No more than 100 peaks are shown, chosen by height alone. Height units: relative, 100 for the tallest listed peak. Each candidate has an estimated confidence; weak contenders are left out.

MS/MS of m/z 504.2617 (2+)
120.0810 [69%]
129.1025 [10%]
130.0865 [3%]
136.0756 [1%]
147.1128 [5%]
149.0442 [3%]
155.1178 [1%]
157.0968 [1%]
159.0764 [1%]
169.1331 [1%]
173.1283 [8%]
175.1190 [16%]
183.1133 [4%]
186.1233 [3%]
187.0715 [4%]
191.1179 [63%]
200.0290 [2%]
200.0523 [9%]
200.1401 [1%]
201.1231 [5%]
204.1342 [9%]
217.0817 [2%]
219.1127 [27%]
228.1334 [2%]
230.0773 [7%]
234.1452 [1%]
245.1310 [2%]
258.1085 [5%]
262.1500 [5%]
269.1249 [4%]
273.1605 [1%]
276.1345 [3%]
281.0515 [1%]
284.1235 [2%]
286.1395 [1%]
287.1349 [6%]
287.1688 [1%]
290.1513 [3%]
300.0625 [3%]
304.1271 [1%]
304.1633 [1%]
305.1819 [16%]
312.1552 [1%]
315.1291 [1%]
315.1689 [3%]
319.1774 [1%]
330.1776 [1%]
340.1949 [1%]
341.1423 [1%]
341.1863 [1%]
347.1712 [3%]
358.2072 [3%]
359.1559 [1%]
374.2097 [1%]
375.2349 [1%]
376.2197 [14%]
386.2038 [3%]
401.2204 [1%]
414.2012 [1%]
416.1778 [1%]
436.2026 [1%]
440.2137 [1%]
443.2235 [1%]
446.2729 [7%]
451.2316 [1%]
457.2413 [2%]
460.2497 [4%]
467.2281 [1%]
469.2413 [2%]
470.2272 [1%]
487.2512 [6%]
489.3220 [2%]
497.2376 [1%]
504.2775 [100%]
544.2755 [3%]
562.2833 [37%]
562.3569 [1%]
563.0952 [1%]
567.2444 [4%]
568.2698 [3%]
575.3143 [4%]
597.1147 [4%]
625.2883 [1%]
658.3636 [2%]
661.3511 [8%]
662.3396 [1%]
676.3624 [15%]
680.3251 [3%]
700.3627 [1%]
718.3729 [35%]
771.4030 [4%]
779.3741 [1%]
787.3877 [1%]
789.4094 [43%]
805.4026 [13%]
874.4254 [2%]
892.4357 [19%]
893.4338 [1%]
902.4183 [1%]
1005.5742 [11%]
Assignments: imm F = 120.0810; a2 = 191.1179; y9 = 789.4094; y6 = 562.2833; y8 = 718.3729; b2 = 219.1127; y3 = 305.1819; y4 = 376.2197; y1-H2O = 129.1025; y2 = 204.1342; y7 = 661.3511; y5-H2O = 487.2512; internal GEA = 258.1085; y1 = 147.1128; internal GE = 187.0715; y9-H2O = 771.4030; y1-NH3 = 130.0865; b4 = 347.1712; y6-H2O = 544.2755; y2-H2O = 186.1233; internal FAG = 276.1345; y9-H2O^2 = 386.2038; b3 = 290.1513; y4-H2O = 358.2072; internal AGV = 228.1334; y8-H2O = 700.3627; internal GEAT = 359.1559; internal GV = 157.0968; y3-H2O = 287.1688; a4 = 319.1774; internal TG = 159.0764; internal VGE = 286.1395
Rank 1: AFAGVGEATGK (confidence 0.99)
Modifications: none | Chemical formula: C44H70N12O15 | Cleavages seen: 8 of 10 | Protein match: Cytochrome b-c1 complex subunit 8 (726747, A0A7M7G0C0) | Neutral mass: 1006.509 Da | Order not fixed by the main ion series: A1-F2, G6-E7

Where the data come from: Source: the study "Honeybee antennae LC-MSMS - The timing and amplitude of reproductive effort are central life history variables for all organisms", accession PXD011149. The origin of the sample is Apis mellifera. Protease: trypsin. Acquisition was done on Q Exactive.